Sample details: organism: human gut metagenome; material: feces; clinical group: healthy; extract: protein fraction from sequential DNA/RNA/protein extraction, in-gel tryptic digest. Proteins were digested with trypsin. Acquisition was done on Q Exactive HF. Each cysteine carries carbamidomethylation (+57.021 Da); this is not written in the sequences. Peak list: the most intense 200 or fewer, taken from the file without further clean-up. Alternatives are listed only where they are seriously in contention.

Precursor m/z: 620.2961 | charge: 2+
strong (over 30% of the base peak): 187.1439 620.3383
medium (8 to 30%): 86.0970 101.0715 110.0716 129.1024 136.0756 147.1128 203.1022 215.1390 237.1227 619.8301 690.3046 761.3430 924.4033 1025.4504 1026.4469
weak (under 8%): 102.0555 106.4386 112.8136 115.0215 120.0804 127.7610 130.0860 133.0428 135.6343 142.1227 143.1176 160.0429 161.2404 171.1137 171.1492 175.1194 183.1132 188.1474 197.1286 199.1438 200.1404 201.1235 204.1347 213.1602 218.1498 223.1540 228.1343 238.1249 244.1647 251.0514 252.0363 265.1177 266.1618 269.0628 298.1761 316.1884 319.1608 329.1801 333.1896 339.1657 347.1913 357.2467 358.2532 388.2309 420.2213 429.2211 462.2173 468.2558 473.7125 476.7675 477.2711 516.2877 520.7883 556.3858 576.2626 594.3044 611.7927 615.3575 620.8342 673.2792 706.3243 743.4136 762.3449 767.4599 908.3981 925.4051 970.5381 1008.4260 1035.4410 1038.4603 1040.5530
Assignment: TITYANNDEAK, probability 0.99
Molecular formula: C52H82N14O21 | Calculated mass: 1238.5779 Da | Intensity explained: 63% | Neutral mass: 1238.578 Da | Residues whose order the peaks leave open: T1-I2
Explained peaks:
- 187.1439: a(2)
- 1025.4504: y(9)
- 215.1390: b(2)
- 761.3430: y(7)
- 237.1227: internal TY-CO
- 86.0970: imm. L/I
- 129.1024: y(1)-H2O
- 1026.4469: y(9) 13C
- 690.3046: y(6)
- 924.4033: y(8)
- 147.1128: y(1)
- 136.0756: imm. Y
- 218.1498: y(2)
- 762.3449: y(7) 13C
- 188.1474: a(2) 13C
- 298.1761: b(3)-H2O
- 265.1177: internal TY
- 576.2626: y(5)
- 462.2173: y(4)
- 329.1801: y(3)-H2O
- 316.1884: b(3)
- 200.1404: y(2)-H2O
- 347.1913: y(3)
- 673.2792: y(6)-NH3
- 925.4051: y(8) 13C
- 130.0860: y(1)-NH3
- 1008.4260: y(9)-NH3
- 102.0555: imm. E
- 201.1235: y(2)-NH3
- 238.1249: internal TY-CO 13C
- 197.1286: b(2)-H2O